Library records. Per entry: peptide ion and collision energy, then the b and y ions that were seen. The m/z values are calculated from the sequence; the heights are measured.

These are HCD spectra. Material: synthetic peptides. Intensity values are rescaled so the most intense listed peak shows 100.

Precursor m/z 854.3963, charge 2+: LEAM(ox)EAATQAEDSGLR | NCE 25
Mz 175.12, y 8, annotation y_1;
Mz 243.13, y 18, annotation b_2;
Mz 288.20, y 3, annotation y_2;
Mz 314.17, y 17, annotation b_3;
Mz 345.22, y 6, annotation y_3;
Mz 432.26, y 18, annotation y_4;
Mz 461.21, y 19, annotation b_4;
Mz 547.28, y 15, annotation y_5;
Mz 590.25, y 15, annotation b_5;
Mz 661.29, y 25, annotation b_6;
Mz 676.33, y 28, annotation y_6;
Mz 697.81, y 12, annotation y_13++;
Mz 732.32, y 17, annotation b_7;
Mz 733.33, y 43, annotation y_14++;
Mz 747.36, y 56, annotation y_7;
Mz 797.85, y 3, annotation y_15++;
Mz 833.37, y 7, annotation b_8;
Mz 875.42, y 39, annotation y_8;
Mz 961.43, y 11, annotation b_9;
Mz 976.47, y 88, annotation y_9;
Mz 1032.47, y 7, annotation b_10;
Mz 1047.51, y 100, annotation y_10;
Mz 1118.54, y 67, annotation y_11;
Mz 1161.51, y 3, annotation b_11;
Mz 1247.59, y 44, annotation y_12;
Mz 1276.54, y 4, annotation b_12;
Mz 1394.62, y 11, annotation y_13;
Mz 1465.66, y 14, annotation y_14;
Mz 1533.67, y 3, annotation b_15

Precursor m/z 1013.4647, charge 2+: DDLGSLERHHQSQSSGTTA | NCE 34
Mz 191.10, y 23, annotation y_2;
Mz 231.06, y 21, annotation b_2;
Mz 344.15, y 14, annotation b_3;
Mz 401.17, y 20, annotation b_4;
Mz 488.20, y 17, annotation b_5;
Mz 580.78, y 21, annotation b_10++;
Mz 644.81, y 61, annotation b_11++;
Mz 688.32, y 48, annotation b_12++;
Mz 738.33, y 37, annotation y_8;
Mz 752.35, y 67, annotation b_13++;
Mz 795.87, y 42, annotation b_14++;
Mz 839.38, y 25, annotation b_15++;
Mz 867.89, y 36, annotation b_16++;
Mz 886.43, y 60, annotation b_8;
Mz 898.44, y 66, annotation y_17++;
Mz 918.42, y 25, annotation b_17++;
Mz 955.95, y 24, annotation y_18++;
Mz 1003.44, y 34, annotation y_10;
Mz 1023.49, y 73, annotation b_9;
Mz 1160.54, y 100, annotation b_10;
Mz 1296.60, y 22, annotation y_12

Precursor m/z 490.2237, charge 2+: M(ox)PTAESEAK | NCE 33
Mz 147.11, y 38, annotation y_1;
Mz 218.15, y 100, annotation y_2;
Mz 245.10, y 55, annotation b_2;
Mz 346.14, y 6, annotation b_3;
Mz 347.19, y 11, annotation y_3;
Mz 416.71, y 50, annotation y_8++;
Mz 434.22, y 83, annotation y_4;
Mz 546.22, y 6, annotation b_5;
Mz 563.27, y 47, annotation y_5;
Mz 634.30, y 54, annotation y_6;
Mz 735.35, y 70, annotation y_7;
Mz 762.30, y 6, annotation b_7;
Mz 832.40, y 60, annotation y_8

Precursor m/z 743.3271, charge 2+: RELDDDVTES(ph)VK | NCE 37
Mz 147.11, y 33, annotation y_1;
Mz 246.18, y 7, annotation y_2;
Mz 286.15, y 5, annotation b_2;
Mz 472.72, y 5, annotation b_8++;
Mz 514.26, y 28, annotation b_4;
Mz 629.29, y 21, annotation b_5;
Mz 744.32, y 100, annotation b_6;
Mz 843.38, y 40, annotation b_7;
Mz 944.43, y 21, annotation b_8;
Mz 1073.47, y 12, annotation b_9

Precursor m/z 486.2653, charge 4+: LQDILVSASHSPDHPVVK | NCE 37
Mz 147.11, y 49, annotation y_1;
Mz 173.13, y 10, annotation y_3++;
Mz 221.65, y 14, annotation y_4++;
Mz 242.15, y 47, annotation b_2;
Mz 246.18, y 57, annotation y_2;
Mz 345.25, y 13, annotation y_3;
Mz 357.18, y 81, annotation b_3;
Mz 439.74, y 5, annotation y_8++;
Mz 442.30, y 100, annotation y_4;
Mz 470.26, y 24, annotation b_4;
Mz 551.79, y 10, annotation y_10++;
Mz 579.36, y 44, annotation y_5;
Mz 583.34, y 5, annotation b_5;
Mz 587.30, y 4, annotation y_11++;
Mz 630.82, y 47, annotation y_12++;
Mz 680.35, y 26, annotation y_13++;
Mz 736.90, y 15, annotation y_14++;
Mz 791.44, y 74, annotation y_7;
Mz 793.44, y 5, annotation y_15++;
Mz 878.47, y 58, annotation y_8;
Mz 1015.53, y 13, annotation y_9;
Mz 1102.56, y 11, annotation y_10;
Mz 1260.63, y 6, annotation y_12

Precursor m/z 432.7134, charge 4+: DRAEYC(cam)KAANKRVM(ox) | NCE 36
Mz 166.05, y 27, annotation y_1;
Mz 236.61, y 3, annotation b_4++;
Mz 265.12, y 9, annotation y_2;
Mz 272.14, y 18, annotation b_2;
Mz 275.16, y 4, annotation y_4++;
Mz 311.85, y 1, annotation y_8+++;
Mz 318.14, y 2, annotation b_5++;
Mz 332.18, y 7, annotation y_5++;
Mz 343.17, y 26, annotation b_3;
Mz 365.19, y 7, annotation y_9+++;
Mz 367.70, y 10, annotation y_6++;
Mz 403.22, y 37, annotation y_7++;
Mz 419.55, y 8, annotation y_10+++;
Mz 421.22, y 20, annotation y_3;
Mz 467.27, y 35, annotation y_8++;
Mz 472.22, y 100, annotation b_4;
Mz 488.58, y 11, annotation b_12+++;
Mz 497.72, y 9, annotation b_8++;
Mz 521.60, y 5, annotation b_13+++;
Mz 533.24, y 6, annotation b_9++;
Mz 538.27, y 6, annotation y_13+++;
Mz 547.28, y 25, annotation y_9++;
Mz 549.32, y 8, annotation y_4;
Mz 590.26, y 3, annotation b_10++;
Mz 628.82, y 5, annotation y_10++;
Mz 635.28, y 26, annotation b_5;
Mz 654.31, y 1, annotation b_11++;
Mz 663.36, y 7, annotation y_5;
Mz 734.40, y 7, annotation y_6;
Mz 795.31, y 9, annotation b_6;
Mz 805.43, y 7, annotation y_7;
Mz 923.40, y 2, annotation b_7

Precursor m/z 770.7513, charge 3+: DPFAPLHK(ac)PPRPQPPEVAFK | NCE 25
Mz 147.11, y 8, annotation y_1;
Mz 213.09, y 8, annotation b_2;
Mz 294.18, y 3, annotation y_2;
Mz 360.16, y 18, annotation b_3;
Mz 431.19, y 26, annotation b_4;
Mz 464.29, y 2, annotation y_4;
Mz 641.33, y 3, annotation b_6;
Mz 681.88, y 17, annotation y_12++;
Mz 762.41, y 11, annotation b_13++;
Mz 766.93, y 14, annotation y_13++;
Mz 787.43, y 2, annotation y_7;
Mz 835.46, y 15, annotation y_14++;
Mz 892.00, y 3, annotation y_15++;
Mz 923.98, y 8, annotation b_16++;
Mz 940.53, y 100, annotation y_16++;
Mz 948.49, y 3, annotation b_8;
Mz 973.52, y 8, annotation b_17++;
Mz 976.05, y 14, annotation y_17++;
Mz 1009.04, y 14, annotation b_18++;
Mz 1082.57, y 10, annotation b_19++

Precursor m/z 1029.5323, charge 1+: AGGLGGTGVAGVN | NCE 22
Mz 356.19, y 1, annotation b_5;
Mz 360.19, y 2, annotation y_4;
Mz 413.21, y 2, annotation b_6;
Mz 459.26, y 2, annotation y_5;
Mz 514.26, y 10, annotation b_7;
Mz 516.28, y 13, annotation y_6;
Mz 571.28, y 6, annotation b_8;
Mz 617.33, y 11, annotation y_7;
Mz 670.35, y 62, annotation b_9;
Mz 674.35, y 12, annotation y_8;
Mz 731.37, y 23, annotation y_9;
Mz 741.39, y 65, annotation b_10;
Mz 798.41, y 21, annotation b_11;
Mz 844.45, y 5, annotation y_10;
Mz 897.48, y 100, annotation b_12;
Mz 901.47, y 12, annotation y_11;
Mz 958.50, y 2, annotation y_12